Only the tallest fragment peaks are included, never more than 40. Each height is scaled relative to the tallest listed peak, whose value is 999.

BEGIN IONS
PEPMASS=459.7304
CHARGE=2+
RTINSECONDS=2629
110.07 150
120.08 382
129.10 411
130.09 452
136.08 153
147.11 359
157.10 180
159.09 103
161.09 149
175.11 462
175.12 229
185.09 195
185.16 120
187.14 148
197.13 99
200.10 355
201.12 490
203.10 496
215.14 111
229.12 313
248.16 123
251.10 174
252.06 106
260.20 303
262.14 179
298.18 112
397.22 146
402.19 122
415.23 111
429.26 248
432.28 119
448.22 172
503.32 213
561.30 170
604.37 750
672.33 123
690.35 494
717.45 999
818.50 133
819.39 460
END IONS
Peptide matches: {"VEELWDK": 0.99}
Monoisotopic mass: 917.4494 Da
Precursor error: -3.5 ppm
Share of listed intensity explained: 35%
Bonds covered: 6 of 6
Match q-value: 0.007
Protein: Enoyl-[acyl-carrier-protein] reductase [NADH] (fabV, Q9HZP8)
Measured neutral mass: 917.446 Da
Order taken from the database: none
Assignments: 129.10 [y1-H2O], 130.09 [y1-NH3], 147.11 [y1], 159.09 [immonium W], 201.12 [a2], 229.12 [b2], 262.14 [y2], 448.22 [y3], 561.30 [y4], 672.33 [y5-H2O], 690.35 [y5], 819.39 [y6]

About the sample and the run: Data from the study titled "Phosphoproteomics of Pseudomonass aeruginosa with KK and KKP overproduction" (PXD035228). Species of origin: Pseudomonas aeruginosa PAO1. Sample conditions: strain: PAO1; genotype: overexpression of pfkA-pfkB-pfpC (KKP) from pHERD20T; treatment: L-arabinose induction; medium: LB with ampicillin. Protein cleavage by trypsin. The instrument was Q Exactive HF, and the fragmentation method was HCD.